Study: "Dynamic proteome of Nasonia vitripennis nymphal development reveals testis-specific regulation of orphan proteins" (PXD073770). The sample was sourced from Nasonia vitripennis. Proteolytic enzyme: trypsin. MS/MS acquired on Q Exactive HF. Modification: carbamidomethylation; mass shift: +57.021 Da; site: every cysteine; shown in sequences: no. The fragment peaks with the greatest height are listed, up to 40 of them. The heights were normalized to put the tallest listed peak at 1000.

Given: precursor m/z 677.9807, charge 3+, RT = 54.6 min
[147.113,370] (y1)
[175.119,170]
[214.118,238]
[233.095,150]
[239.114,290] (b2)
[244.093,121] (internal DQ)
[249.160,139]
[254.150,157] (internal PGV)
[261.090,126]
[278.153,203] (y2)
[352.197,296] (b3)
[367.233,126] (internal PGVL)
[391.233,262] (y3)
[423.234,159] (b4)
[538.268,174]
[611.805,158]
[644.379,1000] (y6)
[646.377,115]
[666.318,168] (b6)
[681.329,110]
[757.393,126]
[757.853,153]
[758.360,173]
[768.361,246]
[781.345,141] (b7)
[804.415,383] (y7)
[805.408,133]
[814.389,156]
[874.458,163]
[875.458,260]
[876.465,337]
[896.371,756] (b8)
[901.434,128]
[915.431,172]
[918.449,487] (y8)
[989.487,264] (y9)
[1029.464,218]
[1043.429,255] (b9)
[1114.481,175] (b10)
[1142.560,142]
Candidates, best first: {"THIADQDDFANCPGVLMK": "confident, 99%"}
PTMs: only the fixed ones | Theoretical neutral mass: 2030.9190 Da | Intensity explained: 60% | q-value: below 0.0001 | Source protein: Ubiquitin thioesterase OTU (100122756, A0A7M7TES3) | Position in protein: 96-113 | Order not fixed by the main ion series: T1-H2, D5-Q6, P13-V15